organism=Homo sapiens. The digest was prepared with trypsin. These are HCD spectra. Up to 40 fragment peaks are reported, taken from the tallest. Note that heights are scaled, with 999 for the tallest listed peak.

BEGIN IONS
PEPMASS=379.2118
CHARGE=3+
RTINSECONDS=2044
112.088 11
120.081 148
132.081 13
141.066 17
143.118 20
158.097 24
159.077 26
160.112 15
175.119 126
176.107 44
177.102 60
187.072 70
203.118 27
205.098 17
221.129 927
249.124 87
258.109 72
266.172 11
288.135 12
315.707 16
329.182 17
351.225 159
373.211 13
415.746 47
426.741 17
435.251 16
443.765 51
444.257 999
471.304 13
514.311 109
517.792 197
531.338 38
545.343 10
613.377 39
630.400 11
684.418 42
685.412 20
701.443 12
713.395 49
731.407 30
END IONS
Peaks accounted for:
175.119 y1+ +R
531.338 y4+ +SLR
266.172 y4++
630.400 y5+ +V
315.707 y5++
701.443 y6+ +A
351.225 y6++
415.746 y7++ +Q(+0.98)
444.257 y8++ +G
517.792 y9++ +F
249.124 b2+ +TF
514.311 y4-NH3+
613.377 y5-NH3+
684.418 y6-NH3+
435.251 y8-H2O++
288.135 b3-H2O+
221.129 a2+
373.211 precursor-H2O+++
159.077 int(GQ(+0.98)-CO)
177.102 int(FG-CO)
187.072 int(GQ(+0.98))
205.098 int(FG)
258.109 int(GQ(+0.98)A)
112.088 Imm-R-NH3
120.081 Imm-F
Peptide call: TFGQ(+0.98)AVSLRR
Posterior probability: 99%
Protein match: Zinc finger protein 576 (ZNF576, Q9H609) | Organism: Homo sapiens